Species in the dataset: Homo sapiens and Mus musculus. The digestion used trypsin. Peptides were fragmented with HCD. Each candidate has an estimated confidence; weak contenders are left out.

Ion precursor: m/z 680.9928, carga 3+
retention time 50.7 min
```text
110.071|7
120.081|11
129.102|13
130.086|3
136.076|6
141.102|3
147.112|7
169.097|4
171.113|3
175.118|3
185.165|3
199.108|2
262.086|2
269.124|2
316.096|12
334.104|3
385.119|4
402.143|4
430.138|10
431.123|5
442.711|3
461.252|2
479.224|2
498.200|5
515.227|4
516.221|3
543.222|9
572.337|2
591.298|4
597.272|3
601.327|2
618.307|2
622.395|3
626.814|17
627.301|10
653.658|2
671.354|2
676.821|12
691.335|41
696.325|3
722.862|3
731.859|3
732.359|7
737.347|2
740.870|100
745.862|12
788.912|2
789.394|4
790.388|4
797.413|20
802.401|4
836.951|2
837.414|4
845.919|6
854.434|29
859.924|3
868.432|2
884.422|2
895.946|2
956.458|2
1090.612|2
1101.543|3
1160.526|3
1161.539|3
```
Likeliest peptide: EGM(+15.99)NIVEAMERFGSRNGK
P(correct): 0.99
Modified residues: oxidation on M3 | Elemental formula: C83H137N27O29S2 | Calculated mass: 2039.9517 Da | Precursor mass error: +2.4 ppm | Share of listed intensity explained: 66% | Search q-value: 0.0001 | Observed mass: 2039.957 Da
Peaks accounted for:
```text
110.071|7 <unknown>
120.081|11 <imm(F)>
129.102|13 <y1-H2O+>
130.086|3 <y1-NH3+>
136.076|6 <unknown>
141.102|3 <unknown>
147.112|7 <y1+>
169.097|4 <unknown>
171.113|3 <unknown>
175.118|3 <unknown>
185.165|3 <unknown>
199.108|2 <unknown>
262.086|2 <M(+15.99)N internal>
269.124|2 <unknown>
316.096|12 <b3-H2O+>
334.104|3 <b3+>
385.119|4 <unknown>
402.143|4 <unknown>
430.138|10 <b4-H2O+>
431.123|5 <b4-NH3+>
442.711|3 <unknown>
461.252|2 <y8++>
479.224|2 <unknown>
498.200|5 <unknown>
515.227|4 <unknown>
516.221|3 <unknown>
543.222|9 <b5-H2O+>
572.337|2 <unknown>
591.298|4 <y10++>
597.272|3 <unknown>
601.327|2 <unknown>
618.307|2 <y11-NH3++>
622.395|3 <unknown>
626.814|17 <y11++>
627.301|10 <unknown>
653.658|2 <unknown>
671.354|2 <unknown>
676.821|12 <unknown>
691.335|41 <y12++>
696.325|3 <unknown>
722.862|3 <unknown>
731.859|3 <y13-H2O++>
732.359|7 <y13-NH3++>
737.347|2 <unknown>
740.870|100 <y13++>
745.862|12 <unknown>
788.912|2 <unknown>
789.394|4 <unknown>
790.388|4 <unknown>
797.413|20 <y14++>
802.401|4 <unknown>
836.951|2 <unknown>
837.414|4 <unknown>
845.919|6 <y15-NH3++>
854.434|29 <y15++>
859.924|3 <unknown>
868.432|2 <unknown>
884.422|2 <unknown>
895.946|2 <unknown>
956.458|2 <y17++>
1090.612|2 <unknown>
1101.543|3 <unknown>
1160.526|3 <unknown>
1161.539|3 <unknown>
```